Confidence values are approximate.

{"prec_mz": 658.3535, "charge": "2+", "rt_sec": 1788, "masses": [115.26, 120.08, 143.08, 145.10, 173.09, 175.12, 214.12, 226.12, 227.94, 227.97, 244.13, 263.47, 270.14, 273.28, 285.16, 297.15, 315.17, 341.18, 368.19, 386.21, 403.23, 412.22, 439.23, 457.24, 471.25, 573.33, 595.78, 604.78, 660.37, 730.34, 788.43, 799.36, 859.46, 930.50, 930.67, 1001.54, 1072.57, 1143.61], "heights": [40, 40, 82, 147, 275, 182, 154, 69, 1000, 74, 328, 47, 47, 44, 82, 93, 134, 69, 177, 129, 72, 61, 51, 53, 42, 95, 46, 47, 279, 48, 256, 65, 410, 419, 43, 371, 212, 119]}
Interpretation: TAAAAAAQSGILDR 0.99
Mods: none
Precursor mass error: +2.5 ppm
Explained intensity: 71%
Precursor neutral mass: 1314.692 Da
Peak annotations:
143.08,internal-AA
145.10,a2
173.09,b2
175.12,y1
214.12,internal-AAA
226.12,b3-H2O
244.13,b3
285.16,internal-AAAA
297.15,b4-H2O
315.17,b4
368.19,b5-H2O
386.21,b5
403.23,y3
439.23,b6-H2O
457.24,b6
573.33,y5
660.37,y6
788.43,y7
859.46,y8
930.50,y9
1001.54,y10
1072.57,y11
1143.61,y12

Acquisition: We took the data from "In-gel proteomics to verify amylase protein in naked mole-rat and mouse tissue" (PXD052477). The study's record names Mus musculus and Heterocephalus glaber. The sample: extract: in-gel tryptic digest. Digestion of the proteins employed trypsin. The peptide ions were fragmented by HCD; the mass spectrometer was Orbitrap Exploris 480.